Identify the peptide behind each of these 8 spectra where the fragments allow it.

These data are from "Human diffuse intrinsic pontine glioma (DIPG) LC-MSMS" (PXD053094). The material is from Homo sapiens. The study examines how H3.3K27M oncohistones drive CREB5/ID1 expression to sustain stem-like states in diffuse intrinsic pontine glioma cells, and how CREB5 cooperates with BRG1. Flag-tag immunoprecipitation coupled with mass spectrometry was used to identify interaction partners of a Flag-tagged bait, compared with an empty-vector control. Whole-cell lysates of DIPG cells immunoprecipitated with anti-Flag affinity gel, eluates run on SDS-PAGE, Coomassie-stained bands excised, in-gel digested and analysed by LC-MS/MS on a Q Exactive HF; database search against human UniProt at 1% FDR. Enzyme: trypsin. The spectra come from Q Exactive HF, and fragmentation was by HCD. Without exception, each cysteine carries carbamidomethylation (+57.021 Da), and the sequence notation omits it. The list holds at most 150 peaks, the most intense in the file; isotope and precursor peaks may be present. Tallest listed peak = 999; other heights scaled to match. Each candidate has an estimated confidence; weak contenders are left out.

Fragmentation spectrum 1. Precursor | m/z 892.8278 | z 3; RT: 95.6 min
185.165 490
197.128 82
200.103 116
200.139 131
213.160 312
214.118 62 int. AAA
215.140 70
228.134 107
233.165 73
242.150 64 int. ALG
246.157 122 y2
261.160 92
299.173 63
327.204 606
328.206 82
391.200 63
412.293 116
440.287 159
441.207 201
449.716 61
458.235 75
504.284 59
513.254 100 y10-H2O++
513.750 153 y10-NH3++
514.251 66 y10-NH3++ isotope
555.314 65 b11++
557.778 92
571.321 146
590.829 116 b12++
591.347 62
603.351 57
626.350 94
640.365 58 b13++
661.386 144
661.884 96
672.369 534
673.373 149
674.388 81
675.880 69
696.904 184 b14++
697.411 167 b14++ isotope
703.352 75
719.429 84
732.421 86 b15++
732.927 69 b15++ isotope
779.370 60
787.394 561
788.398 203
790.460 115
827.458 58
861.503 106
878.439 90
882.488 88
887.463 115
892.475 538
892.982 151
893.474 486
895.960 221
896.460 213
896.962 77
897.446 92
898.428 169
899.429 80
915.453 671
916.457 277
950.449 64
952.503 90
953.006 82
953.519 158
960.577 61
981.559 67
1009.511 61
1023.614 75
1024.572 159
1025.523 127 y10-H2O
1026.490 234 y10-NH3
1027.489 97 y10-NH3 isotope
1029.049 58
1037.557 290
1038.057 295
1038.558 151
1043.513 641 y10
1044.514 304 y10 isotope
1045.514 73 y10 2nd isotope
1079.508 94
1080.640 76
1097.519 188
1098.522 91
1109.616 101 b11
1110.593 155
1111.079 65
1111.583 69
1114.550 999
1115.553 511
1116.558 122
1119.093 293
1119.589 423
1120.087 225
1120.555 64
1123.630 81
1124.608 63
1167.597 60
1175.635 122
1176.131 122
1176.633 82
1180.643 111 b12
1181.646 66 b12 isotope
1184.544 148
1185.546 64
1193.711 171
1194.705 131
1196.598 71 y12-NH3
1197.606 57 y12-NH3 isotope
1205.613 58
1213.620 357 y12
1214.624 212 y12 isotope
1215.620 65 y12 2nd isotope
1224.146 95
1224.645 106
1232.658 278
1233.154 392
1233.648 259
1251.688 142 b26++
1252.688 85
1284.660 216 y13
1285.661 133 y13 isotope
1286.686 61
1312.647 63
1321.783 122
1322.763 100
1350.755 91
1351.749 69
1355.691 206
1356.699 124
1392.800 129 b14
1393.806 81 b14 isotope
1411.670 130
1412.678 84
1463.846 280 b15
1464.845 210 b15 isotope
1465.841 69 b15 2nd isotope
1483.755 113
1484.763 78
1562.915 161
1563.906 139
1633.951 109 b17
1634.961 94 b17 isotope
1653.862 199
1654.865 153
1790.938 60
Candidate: (ac)-M(ox)GPGARLAALLAVLALGTGDPERAAAR
Probability: 0.90

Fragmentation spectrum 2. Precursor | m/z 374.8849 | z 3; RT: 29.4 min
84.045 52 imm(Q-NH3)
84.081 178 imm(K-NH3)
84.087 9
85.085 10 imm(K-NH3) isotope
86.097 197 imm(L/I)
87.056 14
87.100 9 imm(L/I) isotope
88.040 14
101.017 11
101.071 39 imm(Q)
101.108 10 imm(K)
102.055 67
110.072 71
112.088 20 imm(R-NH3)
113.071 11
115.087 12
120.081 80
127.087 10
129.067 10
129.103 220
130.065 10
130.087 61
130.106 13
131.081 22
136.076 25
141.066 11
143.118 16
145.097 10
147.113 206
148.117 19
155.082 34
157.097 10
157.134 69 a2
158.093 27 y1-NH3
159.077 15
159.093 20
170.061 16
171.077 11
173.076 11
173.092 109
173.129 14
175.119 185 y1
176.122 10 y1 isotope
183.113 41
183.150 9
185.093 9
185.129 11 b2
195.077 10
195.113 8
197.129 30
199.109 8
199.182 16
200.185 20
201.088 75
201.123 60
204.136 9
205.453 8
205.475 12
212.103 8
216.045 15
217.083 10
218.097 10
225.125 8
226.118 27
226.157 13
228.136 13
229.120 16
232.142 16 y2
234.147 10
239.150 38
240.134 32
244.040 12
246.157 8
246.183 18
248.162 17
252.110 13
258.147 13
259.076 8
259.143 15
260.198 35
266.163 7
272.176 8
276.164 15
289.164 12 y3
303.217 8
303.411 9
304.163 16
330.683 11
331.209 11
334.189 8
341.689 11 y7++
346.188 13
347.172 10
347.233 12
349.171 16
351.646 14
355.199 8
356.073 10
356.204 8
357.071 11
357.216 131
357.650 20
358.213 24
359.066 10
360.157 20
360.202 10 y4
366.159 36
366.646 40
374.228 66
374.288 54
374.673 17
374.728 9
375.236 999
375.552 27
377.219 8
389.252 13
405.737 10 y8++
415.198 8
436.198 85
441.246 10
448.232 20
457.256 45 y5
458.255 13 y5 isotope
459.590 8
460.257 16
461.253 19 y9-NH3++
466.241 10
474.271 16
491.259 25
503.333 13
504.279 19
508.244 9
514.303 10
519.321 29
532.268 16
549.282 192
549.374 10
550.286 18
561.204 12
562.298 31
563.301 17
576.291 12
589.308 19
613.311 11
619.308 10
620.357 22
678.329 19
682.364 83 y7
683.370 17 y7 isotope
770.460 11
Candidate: AIQKPQPAGGR
Probability: 0.99

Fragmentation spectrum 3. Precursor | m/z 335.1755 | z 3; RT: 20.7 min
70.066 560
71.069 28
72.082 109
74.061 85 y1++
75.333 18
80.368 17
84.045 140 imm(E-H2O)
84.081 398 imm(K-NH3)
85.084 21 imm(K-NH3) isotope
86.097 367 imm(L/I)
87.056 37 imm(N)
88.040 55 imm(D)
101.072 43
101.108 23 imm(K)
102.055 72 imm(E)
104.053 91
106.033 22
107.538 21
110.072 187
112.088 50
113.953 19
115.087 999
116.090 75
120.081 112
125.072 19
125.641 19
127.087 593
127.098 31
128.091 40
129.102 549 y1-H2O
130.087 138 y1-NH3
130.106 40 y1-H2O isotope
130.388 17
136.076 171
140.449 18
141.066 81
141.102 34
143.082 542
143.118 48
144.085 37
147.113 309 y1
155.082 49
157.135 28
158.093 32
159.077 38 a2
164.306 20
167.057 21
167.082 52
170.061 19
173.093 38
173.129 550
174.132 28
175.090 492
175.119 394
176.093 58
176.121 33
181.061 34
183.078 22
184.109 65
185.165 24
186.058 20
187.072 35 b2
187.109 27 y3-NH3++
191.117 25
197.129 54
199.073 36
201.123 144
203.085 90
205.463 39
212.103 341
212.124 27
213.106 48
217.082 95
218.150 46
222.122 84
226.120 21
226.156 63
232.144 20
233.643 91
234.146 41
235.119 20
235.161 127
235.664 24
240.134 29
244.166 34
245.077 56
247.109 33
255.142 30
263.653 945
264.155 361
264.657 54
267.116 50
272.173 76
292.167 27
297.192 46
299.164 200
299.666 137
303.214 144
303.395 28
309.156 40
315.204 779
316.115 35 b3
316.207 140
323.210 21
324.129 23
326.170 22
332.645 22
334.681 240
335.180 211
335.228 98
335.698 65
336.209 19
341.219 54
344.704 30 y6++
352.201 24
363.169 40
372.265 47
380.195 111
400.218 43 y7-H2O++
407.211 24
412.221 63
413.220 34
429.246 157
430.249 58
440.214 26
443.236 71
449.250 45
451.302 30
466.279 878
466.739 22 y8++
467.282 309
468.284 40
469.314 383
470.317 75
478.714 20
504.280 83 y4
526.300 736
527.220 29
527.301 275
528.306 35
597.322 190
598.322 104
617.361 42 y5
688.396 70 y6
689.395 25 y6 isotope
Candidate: ADEALNKDK
Probability: 0.90

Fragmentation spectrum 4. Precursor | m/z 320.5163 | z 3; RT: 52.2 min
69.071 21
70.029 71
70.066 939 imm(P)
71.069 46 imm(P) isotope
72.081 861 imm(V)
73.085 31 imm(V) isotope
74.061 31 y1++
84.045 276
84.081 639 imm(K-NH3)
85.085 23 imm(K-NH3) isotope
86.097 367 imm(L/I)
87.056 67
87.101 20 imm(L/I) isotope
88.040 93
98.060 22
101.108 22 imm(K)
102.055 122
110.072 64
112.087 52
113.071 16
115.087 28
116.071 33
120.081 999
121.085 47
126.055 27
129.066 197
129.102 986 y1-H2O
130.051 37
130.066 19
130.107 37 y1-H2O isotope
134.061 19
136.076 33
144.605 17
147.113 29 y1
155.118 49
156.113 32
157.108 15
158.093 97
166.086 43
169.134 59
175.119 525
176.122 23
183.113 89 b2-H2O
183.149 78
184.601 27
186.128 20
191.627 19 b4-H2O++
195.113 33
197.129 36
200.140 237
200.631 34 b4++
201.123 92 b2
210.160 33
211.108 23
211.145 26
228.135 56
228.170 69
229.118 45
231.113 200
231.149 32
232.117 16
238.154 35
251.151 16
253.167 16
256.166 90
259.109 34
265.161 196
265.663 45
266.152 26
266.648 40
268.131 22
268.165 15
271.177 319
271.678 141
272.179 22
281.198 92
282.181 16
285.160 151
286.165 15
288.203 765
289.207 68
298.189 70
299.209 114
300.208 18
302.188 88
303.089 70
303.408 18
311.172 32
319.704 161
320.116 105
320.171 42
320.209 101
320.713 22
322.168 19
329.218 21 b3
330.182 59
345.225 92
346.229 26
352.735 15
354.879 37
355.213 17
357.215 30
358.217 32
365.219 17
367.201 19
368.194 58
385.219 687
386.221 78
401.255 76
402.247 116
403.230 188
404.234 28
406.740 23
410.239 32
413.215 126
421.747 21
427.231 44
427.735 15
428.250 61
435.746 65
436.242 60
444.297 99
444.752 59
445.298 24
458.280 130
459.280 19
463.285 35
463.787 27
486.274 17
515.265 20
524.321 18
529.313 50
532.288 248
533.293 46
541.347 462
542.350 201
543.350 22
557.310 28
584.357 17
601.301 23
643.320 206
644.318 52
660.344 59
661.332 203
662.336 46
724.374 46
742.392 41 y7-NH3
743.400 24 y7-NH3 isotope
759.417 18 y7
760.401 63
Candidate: SLKACGVPK
Probability: 0.40
Competing matches: KDALENLR at M+1 - 0.15

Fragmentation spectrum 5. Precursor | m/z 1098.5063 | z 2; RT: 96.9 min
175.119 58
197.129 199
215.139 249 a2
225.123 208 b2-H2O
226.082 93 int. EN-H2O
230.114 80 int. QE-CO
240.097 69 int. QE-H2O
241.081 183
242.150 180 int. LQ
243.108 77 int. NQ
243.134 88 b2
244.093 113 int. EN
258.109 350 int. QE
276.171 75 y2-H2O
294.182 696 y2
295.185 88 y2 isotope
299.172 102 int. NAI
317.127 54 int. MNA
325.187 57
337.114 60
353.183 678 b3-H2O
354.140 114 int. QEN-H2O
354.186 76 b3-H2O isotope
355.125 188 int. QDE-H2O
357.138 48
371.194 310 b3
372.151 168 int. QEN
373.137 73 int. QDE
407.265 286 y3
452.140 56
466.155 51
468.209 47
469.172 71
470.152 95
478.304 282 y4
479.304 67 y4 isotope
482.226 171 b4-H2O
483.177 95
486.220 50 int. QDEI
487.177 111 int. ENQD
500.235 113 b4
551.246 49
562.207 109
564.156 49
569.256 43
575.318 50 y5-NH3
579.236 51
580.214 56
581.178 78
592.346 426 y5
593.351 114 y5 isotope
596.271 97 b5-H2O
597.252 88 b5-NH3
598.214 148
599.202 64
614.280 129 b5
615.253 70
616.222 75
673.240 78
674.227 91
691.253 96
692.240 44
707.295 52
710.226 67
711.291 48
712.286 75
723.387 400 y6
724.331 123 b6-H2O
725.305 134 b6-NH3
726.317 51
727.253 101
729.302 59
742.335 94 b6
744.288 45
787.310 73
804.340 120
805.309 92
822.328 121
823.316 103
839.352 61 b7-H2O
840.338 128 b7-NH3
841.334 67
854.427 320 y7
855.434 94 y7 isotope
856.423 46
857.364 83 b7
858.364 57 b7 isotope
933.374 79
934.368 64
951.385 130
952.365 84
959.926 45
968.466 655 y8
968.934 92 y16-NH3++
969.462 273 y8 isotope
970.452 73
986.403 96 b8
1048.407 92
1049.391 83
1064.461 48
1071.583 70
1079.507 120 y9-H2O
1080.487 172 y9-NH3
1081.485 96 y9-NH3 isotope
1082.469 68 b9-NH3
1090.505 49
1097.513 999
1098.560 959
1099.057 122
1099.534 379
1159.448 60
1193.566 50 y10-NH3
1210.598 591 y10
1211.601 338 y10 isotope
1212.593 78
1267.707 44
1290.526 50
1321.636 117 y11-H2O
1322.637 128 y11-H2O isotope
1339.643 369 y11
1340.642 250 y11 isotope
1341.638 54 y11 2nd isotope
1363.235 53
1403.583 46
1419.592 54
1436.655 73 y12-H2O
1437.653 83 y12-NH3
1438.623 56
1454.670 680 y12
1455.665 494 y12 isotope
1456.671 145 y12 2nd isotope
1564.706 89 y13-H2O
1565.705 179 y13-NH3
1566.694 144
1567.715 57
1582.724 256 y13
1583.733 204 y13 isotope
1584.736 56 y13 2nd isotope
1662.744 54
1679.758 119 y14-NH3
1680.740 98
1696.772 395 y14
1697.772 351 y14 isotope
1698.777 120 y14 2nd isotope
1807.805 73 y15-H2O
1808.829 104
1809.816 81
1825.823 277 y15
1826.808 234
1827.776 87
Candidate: ELQENQDEIENMMNAIFK
Probability: 0.99

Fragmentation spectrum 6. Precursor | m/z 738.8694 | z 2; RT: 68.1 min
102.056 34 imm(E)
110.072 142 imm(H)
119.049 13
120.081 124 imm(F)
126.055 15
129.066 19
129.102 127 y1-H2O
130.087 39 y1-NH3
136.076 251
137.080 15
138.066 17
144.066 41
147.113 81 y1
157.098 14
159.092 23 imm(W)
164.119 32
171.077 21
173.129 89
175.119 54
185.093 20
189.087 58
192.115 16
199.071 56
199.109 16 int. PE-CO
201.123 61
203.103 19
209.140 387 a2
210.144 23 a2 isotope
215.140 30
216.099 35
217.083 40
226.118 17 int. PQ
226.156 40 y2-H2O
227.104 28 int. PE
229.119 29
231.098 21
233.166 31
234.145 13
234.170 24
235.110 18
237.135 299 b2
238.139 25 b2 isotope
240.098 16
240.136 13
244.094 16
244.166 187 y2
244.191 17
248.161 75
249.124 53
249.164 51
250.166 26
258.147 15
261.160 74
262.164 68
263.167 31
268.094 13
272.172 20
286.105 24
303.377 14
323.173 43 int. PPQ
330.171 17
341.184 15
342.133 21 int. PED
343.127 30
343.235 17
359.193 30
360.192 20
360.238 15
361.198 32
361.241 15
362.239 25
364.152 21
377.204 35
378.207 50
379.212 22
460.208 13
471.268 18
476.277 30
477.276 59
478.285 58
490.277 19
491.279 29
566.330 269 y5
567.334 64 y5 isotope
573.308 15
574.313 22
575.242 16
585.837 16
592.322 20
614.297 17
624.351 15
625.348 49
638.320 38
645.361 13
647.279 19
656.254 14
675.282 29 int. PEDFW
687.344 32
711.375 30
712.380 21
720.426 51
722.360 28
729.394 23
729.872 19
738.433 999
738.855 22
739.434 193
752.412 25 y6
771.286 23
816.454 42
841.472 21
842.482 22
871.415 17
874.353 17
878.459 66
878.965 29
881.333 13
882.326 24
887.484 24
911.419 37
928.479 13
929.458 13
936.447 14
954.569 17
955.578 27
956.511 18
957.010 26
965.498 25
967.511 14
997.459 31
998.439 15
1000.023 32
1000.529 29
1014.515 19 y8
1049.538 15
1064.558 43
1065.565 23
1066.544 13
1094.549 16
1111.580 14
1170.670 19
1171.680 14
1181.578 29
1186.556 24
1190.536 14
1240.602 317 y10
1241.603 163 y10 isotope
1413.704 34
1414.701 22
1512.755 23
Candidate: HVPEDFWPPQPK
Probability: 0.99

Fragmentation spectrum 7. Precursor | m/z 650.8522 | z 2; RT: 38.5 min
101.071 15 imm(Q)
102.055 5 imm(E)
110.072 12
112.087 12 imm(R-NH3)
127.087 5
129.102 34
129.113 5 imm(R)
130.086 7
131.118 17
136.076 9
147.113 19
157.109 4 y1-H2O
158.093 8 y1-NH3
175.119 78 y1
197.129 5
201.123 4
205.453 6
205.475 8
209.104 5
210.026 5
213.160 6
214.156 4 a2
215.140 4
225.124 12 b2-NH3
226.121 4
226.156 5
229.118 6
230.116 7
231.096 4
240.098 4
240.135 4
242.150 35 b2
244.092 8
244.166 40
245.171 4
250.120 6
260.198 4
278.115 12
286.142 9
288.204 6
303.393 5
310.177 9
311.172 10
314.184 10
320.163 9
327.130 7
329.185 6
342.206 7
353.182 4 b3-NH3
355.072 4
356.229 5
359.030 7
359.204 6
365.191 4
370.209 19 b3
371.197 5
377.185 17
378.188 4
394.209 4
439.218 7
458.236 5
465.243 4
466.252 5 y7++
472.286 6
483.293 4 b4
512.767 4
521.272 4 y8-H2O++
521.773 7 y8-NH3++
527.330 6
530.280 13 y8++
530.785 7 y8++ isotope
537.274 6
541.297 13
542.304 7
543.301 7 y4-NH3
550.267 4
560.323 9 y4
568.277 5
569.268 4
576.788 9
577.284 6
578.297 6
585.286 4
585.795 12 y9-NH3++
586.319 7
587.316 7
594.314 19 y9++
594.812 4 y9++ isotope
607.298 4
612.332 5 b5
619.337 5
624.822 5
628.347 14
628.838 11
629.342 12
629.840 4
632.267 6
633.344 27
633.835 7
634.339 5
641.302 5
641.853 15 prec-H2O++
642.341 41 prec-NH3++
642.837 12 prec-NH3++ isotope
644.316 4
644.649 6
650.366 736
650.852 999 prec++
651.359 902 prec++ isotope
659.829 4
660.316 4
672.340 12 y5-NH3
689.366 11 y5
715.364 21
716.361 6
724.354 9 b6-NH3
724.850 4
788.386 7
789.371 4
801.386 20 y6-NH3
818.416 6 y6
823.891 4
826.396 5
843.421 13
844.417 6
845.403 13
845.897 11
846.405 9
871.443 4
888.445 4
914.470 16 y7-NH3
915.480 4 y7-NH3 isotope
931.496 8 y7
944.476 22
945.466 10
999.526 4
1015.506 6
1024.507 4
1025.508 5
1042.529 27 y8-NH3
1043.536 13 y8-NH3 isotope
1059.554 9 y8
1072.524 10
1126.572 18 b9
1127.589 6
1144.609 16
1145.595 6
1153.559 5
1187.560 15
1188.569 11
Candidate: LQQLEEQTRR
Probability: 0.99

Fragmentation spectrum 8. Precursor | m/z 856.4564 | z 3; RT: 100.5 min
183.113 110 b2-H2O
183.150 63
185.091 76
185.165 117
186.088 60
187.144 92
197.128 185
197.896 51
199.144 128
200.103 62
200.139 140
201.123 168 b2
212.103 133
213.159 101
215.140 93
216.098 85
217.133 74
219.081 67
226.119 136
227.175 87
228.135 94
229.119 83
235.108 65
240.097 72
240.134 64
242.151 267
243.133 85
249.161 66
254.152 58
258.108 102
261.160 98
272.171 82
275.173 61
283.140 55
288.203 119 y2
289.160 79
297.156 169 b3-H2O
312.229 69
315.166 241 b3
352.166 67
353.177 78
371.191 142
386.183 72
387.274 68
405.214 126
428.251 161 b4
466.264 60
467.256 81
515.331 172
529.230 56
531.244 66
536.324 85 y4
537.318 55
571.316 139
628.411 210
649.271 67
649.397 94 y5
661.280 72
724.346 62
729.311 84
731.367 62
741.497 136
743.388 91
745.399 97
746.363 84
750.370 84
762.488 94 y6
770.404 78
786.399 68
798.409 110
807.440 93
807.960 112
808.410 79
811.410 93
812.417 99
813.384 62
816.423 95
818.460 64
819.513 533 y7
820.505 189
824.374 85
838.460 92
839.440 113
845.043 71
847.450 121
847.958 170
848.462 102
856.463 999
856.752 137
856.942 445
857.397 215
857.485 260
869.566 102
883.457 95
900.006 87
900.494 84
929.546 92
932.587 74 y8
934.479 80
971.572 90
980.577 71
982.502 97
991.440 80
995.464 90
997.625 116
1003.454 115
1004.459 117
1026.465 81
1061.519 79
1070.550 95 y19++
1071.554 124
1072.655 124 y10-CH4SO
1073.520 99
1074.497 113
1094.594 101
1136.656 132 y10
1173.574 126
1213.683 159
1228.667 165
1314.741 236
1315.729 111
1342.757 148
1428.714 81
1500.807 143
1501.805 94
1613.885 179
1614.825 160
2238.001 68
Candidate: VTNIPQGMVTDQFGM(ox)IGLLTFIR
Probability: 0.90